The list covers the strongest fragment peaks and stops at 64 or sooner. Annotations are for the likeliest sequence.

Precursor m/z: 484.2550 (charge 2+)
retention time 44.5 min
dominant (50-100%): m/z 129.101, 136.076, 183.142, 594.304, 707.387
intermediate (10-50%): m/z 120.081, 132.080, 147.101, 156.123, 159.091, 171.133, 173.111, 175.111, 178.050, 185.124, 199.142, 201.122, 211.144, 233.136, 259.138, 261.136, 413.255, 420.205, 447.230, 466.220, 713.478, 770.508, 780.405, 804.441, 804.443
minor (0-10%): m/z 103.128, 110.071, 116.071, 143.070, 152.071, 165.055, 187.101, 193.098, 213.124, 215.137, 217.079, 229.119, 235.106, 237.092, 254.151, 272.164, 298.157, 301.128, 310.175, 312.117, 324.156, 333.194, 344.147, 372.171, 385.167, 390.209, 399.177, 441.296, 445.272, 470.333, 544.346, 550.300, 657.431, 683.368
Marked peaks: {"120.081": "immonium F", "129.101": "y1-H2O", "136.076": "immonium Y", "159.091": "immonium W", "301.128": "int(GGW)", "333.194": "y2", "390.209": "y3", "447.230": "y4", "594.304": "y5", "707.387": "y6", "804.441": "y7"}
ID: YPIFGGWK [99%]
Theoretical neutral mass: 966.4963 Da | Error: -0.9 ppm | Explained intensity: 42% | Cleavages seen: 6 of 7 | Observed mass: 966.495 Da | Residues whose order the peaks leave open: W7-K8

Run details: The digest was prepared with trypsin.